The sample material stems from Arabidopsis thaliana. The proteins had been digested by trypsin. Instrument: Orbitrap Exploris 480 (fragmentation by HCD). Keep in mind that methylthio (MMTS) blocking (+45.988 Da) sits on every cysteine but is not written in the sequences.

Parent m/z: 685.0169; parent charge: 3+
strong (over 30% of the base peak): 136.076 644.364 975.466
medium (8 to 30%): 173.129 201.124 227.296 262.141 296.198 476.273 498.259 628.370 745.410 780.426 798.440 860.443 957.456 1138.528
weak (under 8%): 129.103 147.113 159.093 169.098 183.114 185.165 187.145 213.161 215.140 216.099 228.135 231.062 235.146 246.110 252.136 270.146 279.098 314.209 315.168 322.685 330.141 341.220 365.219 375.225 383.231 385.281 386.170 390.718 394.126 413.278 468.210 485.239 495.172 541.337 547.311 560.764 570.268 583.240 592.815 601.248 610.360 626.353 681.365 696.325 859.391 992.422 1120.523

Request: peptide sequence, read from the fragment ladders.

The precursor at m/z 685.0169 with charge 3+ has a neutral mass of 2052.029 Da.

Start at 19.018 (water plus a proton) and follow the y series from the C-terminus:
y1 147.113: +128.095 = K
y2 262.141: +115.028 = D
y3 375.225: +113.084 = L/I
y4 476.273: +101.048 = T
y5 547.311: +71.038 = A
y6 644.364: +97.053 = P
y7 745.410: +101.046 = T
y8 860.443: +115.033 = D
y9 975.466: +115.023 = perhaps D
y10 1138.528: +163.062 = Y
Step from the final y ion to the whole peptide (MH+): 914.51 = an unassigned stretch

Reading from the N-terminal end, the b series starts at a proton (1.007):
b2 201.124: +200.117 = a mass that would fit L/I + S, or T + V
b3 314.209: +113.085 = L/I
b4 413.278: +99.069 = V
b5 541.337: +128.059 = Q
b6 628.370: +87.033 = S

Given the precursor mass, the b ion at 628.370 and the y ion at 1138.528 break bonds that are 287.15 apart: a mass that would fit M + R, or T + W

So far the sequence reads {200.117}LVQS{287.15}Y{115.023}DTPATLDK, with masses in place of the unread parts. Read L as L or I.

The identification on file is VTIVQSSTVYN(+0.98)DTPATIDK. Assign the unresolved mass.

200.117: VT, 200.116 by calculation
287.15: STV, 287.148 by calculation
115.023: N(+0.98), 115.027 by calculation
Its calculated mass is 2052.026 Da, and the precursor gives 2052.029.

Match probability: 0.85
Runners-up: VTIVQSSTVYN(+0.98)DTPATLDK | 0.10
Assignments under the best match:
  129.10 y1-H2O
  136.08 imm Y
  147.11 y1
  169.10 int(PA)
  173.13 a2
  183.11 b2-H2O
  185.17 int(IV-CO)
  187.15 int(TI-CO)
  201.12 b2
  213.16 int(IV)
  215.14 int(TI)
  216.10 int(QS)
  228.14 int(VQ)
  231.06 int(N(+0.98)D)
  252.14 int(TPA-H2O)
  262.14 y2
  270.15 int(TPA)
  279.10 int(YN(+0.98))
  296.20 b3-H2O
  314.21 b3
  315.17 int(VQS)
  322.69 y6^2
  341.22 int(IVQ)
  375.23 y3
  383.23 int(PATI)
  385.28 a4
  394.13 int(YN(+0.98)D)
  413.28 b4
  476.27 y4
  495.17 int(YN(+0.98)DT)
  498.26 int(PATID)
  541.34 b5
  547.31 y5
  560.76 y10-H2O^2
  610.36 b6-H2O
  626.35 y6-H2O
  628.37 b6
  644.36 y6
  745.41 y7
  798.44 b8-H2O
  860.44 y8
  957.46 y9-H2O
  975.47 y9
  1120.52 y10-H2O
  1138.53 y10